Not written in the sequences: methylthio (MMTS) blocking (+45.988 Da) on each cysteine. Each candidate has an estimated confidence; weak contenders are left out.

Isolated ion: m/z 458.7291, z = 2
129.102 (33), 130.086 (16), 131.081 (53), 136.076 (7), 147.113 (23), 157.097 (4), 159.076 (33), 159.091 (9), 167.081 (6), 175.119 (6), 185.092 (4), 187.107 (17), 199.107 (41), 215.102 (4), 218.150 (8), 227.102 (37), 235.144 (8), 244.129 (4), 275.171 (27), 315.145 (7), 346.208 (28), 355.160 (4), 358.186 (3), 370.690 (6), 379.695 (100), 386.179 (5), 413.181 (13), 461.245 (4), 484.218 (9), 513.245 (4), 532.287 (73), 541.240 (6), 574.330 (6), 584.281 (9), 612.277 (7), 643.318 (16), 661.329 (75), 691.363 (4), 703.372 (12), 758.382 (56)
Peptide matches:
#1 ASPEWAGAK, probability 0.99
Molecular formula: C41H61N11O13 | Calculated monoisotopic mass: 915.4450 Da | Mass error: -1.5 ppm | Explained intensity: 88% | Protein: non-specific serine/threonine protein kinase (AXG93_2587s1380, A0A176WSA1) | Residues: 173-181 | Precursor neutral mass: 915.444 Da | Stretches of unproven order: A1-S2
Identified fragments: 379.695 [y7^2+], 661.329 [y6], 532.287 [y5], 758.382 [y7], 131.081 [a2], 199.107 [int PE-28], 227.102 [int PE], 159.076 [b2], 129.102 [y1-18], 346.208 [y4], 275.171 [y3], 147.113 [y1], 643.318 [y6-18], 130.086 [y1-17], 413.181 [int PEW], 484.218 [int PEWA], 159.091 [immonium W], 218.150 [y2], 612.277 [int PEWAGA], 315.145 [int WAG], 167.081 [int SP-18], 370.690 [y7-18^2+], 541.240 [int PEWAG], 386.179 [int WAGA], 157.097 [int SP-28], 185.092 [int SP]

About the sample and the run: Origin (species): Marchantia polymorpha. The proteins underwent trypsin digestion. MS2 spectra: HCD, acquired on Orbitrap Exploris 480.